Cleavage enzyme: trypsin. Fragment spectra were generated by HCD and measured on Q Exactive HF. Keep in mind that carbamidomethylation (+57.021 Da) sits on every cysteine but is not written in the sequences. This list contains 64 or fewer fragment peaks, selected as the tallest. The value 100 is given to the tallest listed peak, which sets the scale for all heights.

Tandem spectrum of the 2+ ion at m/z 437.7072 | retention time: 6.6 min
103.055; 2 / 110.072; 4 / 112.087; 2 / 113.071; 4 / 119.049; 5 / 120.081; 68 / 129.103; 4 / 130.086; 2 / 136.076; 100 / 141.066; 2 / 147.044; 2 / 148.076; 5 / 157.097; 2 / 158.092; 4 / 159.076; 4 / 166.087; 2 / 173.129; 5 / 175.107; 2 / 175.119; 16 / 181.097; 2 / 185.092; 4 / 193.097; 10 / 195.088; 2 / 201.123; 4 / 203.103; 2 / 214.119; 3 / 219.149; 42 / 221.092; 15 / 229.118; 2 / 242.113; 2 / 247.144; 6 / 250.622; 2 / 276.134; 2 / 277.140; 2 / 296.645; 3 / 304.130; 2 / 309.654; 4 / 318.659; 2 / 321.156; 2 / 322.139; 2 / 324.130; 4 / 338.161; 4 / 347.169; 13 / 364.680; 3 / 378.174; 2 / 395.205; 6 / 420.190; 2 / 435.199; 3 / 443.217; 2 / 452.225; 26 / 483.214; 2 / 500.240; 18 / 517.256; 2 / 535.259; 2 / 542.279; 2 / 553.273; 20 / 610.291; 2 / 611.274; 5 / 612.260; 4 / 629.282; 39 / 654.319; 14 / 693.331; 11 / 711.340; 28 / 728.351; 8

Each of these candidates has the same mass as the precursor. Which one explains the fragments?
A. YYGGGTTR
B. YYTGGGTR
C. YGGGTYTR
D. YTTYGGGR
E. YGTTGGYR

(E)

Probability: 99%
Fragment ions:
175.119	y1+
395.205	y3+
452.225	y4+
553.273	y5+
277.140	y5++
654.319	y6+
711.340	y7+
221.092	b2+
322.139	b3+
158.092	y1-NH3+
321.156	y2-NH3+
378.174	y3-NH3+
435.199	y4-NH3+
535.259	y5-H2O+
318.659	y6-H2O++
693.331	y7-H2O+
347.169	y7-H2O++
304.130	b3-H2O+
193.097	a2+
141.066	internal-GT-H2O
159.076	internal-GT
175.107	internal-TT-CO
185.092	internal-TT-H2O
203.103	internal-TT
112.087	immonium R-NH3
136.076	immonium Y